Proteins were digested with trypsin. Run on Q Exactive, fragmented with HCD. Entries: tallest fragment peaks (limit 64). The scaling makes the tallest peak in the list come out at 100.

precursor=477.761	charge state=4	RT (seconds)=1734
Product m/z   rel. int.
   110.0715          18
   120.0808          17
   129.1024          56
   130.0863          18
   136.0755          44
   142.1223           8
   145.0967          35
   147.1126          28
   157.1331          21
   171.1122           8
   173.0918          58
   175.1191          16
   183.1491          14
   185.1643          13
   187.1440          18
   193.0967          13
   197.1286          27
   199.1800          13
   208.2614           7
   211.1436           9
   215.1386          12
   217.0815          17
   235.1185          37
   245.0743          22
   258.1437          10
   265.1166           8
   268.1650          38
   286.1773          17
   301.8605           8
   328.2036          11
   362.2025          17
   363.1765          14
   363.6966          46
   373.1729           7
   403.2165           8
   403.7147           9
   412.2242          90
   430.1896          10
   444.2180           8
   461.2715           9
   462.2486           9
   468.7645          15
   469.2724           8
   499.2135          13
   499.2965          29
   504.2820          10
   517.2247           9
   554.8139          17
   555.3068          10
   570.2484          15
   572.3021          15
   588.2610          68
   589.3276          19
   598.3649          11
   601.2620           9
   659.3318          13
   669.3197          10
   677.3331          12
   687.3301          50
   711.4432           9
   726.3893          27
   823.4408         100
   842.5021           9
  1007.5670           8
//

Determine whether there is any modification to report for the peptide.
No modification to report.

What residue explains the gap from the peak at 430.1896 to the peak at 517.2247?
A gap of 87.0351 fits serine (S), residue mass 87.0320.

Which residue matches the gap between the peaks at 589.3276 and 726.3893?
Gap of 137.0617 observed, consistent with residue mass 137.0589 for histidine (H).

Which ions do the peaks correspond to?
110.07  imm H
129.10  y1-H2O
130.09  y1-NH3
147.11  y1
171.11  int. AV
173.09  y4-NH3^2
183.15  int. LP-CO
187.14  int. IT-CO
197.13  int. IT-H2O
211.14  int. LP
215.14  int. IT
217.08  int. ED-CO
235.12  int. PH
245.07  int. ED
258.14  b2
268.17  int. ITA-H2O
286.18  int. ITA
362.20  y4
363.18  int. PHQ
363.70  y7^2
373.17  b3
403.22  y8-H2O^2
403.71  y8-NH3^2
412.22  y8^2
430.19  b4
461.27  y5
462.25  int. PHQV
468.76  y9^2
499.21  b5-H2O
504.28  y10^2
517.22  b5
554.81  y11^2
570.25  b6-H2O
572.30  y6-NH3
588.26  b6
589.33  y6
659.33  a7
669.32  b7-H2O
687.33  b7
726.39  y7
823.44  y8
1007.57  y10

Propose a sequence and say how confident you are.
1. KEDGSAVITALPHQVSGAK (prob. 0.99)

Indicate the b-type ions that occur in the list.
b2, b3, b4, b5, b6 and b7.

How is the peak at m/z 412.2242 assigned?
m/z 412.2242, ion y8^2, the last 8 residues (PHQVSGAK), charge 2+.

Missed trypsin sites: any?
missed=1; after K1.

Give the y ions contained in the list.
y1, y4, y5, y6, y7, y8, y9, y10 and y11.